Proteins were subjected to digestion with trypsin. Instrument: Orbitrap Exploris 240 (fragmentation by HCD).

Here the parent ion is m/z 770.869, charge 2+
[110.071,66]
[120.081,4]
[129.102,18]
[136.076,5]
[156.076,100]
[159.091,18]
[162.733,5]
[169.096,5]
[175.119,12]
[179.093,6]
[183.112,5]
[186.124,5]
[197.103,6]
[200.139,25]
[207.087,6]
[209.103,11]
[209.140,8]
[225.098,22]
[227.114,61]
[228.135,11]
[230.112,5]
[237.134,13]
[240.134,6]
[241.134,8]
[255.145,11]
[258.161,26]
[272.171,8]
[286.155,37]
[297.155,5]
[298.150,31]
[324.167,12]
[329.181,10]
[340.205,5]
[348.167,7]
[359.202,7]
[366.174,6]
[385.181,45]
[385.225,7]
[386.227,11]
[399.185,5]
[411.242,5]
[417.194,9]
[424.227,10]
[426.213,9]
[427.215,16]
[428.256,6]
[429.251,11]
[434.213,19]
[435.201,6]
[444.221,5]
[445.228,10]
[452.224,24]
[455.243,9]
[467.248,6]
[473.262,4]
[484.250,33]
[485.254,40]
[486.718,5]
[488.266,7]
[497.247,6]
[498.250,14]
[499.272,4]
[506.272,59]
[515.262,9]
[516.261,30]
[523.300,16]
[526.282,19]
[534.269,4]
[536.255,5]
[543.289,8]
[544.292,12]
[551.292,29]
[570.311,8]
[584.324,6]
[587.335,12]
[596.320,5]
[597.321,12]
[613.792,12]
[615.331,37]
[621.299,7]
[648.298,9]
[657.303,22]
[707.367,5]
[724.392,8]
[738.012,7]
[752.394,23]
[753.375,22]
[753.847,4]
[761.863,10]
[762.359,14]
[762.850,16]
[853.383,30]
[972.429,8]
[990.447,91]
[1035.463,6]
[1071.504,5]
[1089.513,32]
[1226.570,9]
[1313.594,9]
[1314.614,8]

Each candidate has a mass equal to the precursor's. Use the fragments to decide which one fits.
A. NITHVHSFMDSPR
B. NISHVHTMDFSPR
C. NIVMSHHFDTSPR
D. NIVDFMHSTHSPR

Candidate B.

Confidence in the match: very high, 99%
Peak annotations:
Imm-H: 110.071
Imm-F: 120.081
y1+: 175.119
a2+: 200.139
b2+: 228.135
y2-NH3+: 255.145
y2+: 272.171
b3-H2O+: 297.155
internal-SHV: 324.167
y3+: 359.202
a4+: 424.227
b4-H2O+: 434.213
b4-NH3+: 435.201
b4+: 452.224
y8-H2O++: 486.718
y4-H2O+: 488.266
y4+: 506.272
a5+: 523.300
b5-NH3+: 534.269
y9-H2O++: 536.255
b5+: 551.292
y10++: 613.792
y5+: 621.299
y11-H2O++: 648.298
y11++: 657.303
parent-H2O++: 761.863
parent-NH3++: 762.359
y7+: 853.383
y8-H2O+: 972.429
y8+: 990.447
b9+: 1035.463
y9-H2O+: 1071.504
y9+: 1089.513
y10+: 1226.570
y11+: 1313.594